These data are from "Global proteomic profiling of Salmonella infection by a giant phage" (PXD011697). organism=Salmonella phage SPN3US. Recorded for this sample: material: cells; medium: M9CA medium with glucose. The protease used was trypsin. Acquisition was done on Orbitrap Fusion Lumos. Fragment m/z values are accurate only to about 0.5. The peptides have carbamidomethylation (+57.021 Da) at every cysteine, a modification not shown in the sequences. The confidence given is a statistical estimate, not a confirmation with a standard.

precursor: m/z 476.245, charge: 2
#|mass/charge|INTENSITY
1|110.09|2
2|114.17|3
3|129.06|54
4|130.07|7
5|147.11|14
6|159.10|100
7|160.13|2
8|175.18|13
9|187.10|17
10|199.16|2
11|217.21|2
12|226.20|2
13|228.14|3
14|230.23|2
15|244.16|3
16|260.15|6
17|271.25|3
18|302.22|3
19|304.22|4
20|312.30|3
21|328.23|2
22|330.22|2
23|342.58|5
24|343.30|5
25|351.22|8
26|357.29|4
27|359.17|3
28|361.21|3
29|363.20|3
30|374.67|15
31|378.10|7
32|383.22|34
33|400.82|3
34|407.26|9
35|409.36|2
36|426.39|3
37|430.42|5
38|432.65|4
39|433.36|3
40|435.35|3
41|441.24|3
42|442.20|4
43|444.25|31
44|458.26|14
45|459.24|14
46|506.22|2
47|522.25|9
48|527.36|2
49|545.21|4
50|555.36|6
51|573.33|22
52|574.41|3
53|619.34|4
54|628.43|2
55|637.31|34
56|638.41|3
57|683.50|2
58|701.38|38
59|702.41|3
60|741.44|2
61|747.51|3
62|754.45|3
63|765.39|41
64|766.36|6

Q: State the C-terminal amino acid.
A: K = lysine.

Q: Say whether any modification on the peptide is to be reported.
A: Yes, oxidation on M6.

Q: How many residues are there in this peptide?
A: It contains 8 residues.

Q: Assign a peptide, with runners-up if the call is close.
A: SVKDDM[Oxidation]LK [99%]

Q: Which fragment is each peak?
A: {"129.06": "y1-18", "147.11": "y1", "159.10": "a2", "187.10": "b2", "260.15": "y2", "374.67": "y6-18^2 or y6-17^2", "383.22": "y6^2", "407.26": "y3", "522.25": "y4", "545.21": "b5", "619.34": "y5-18", "637.31": "y5", "638.41": "y5 13C", "765.39": "y6", "766.36": "y6 13C"}